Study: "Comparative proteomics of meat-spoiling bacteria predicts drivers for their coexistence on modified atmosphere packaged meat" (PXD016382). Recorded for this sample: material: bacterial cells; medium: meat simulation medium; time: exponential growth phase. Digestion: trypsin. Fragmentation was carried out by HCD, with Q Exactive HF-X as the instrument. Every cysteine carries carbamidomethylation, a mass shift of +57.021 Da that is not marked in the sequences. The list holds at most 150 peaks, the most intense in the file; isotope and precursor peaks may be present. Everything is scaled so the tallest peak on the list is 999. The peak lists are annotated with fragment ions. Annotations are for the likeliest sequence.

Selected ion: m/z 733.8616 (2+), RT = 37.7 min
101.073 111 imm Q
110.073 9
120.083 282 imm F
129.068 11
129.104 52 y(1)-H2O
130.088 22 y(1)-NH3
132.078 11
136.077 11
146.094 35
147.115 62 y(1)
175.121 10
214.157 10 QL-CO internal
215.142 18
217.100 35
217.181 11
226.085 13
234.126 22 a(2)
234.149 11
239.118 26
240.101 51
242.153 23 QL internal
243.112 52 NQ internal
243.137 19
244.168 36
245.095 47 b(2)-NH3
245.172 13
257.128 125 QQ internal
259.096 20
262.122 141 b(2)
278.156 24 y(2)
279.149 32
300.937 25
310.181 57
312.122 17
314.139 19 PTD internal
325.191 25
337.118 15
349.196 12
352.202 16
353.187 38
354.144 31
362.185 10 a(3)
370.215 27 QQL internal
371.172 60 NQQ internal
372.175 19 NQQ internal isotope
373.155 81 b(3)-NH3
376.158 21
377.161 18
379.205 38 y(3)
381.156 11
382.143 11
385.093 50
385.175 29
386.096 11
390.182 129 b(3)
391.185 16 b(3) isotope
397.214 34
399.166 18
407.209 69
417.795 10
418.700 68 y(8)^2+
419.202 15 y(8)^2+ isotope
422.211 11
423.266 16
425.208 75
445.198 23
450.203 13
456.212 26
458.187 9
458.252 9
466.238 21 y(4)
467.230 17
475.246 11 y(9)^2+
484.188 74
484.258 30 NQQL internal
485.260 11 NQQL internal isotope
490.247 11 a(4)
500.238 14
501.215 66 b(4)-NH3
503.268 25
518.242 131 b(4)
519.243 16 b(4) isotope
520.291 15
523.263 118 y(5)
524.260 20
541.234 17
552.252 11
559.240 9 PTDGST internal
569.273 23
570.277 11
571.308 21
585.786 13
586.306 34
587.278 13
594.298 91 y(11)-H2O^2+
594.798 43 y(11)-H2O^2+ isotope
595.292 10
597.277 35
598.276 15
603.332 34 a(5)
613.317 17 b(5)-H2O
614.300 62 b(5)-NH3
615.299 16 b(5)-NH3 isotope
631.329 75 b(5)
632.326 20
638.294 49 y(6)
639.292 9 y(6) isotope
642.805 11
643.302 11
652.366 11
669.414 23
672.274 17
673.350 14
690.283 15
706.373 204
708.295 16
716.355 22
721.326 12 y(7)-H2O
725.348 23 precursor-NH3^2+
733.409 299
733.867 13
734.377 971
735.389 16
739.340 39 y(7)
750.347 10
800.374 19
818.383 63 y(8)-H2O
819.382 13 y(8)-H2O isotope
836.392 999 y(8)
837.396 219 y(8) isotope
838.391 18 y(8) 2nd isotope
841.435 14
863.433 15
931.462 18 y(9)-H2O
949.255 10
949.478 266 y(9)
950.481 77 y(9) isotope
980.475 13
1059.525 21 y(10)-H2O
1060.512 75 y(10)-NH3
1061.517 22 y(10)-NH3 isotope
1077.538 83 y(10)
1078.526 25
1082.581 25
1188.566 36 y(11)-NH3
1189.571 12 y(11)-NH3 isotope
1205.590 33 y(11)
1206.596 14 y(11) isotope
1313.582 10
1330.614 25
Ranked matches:
1. FNQQLPTDGSTMK (0.99)
Modifications: none | Calculated monoisotopic mass: 1465.6871 Da | Matched intensity: 57% | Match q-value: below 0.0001 | Neutral mass: 1465.709 Da | Order not shown by the fragments: F1-N2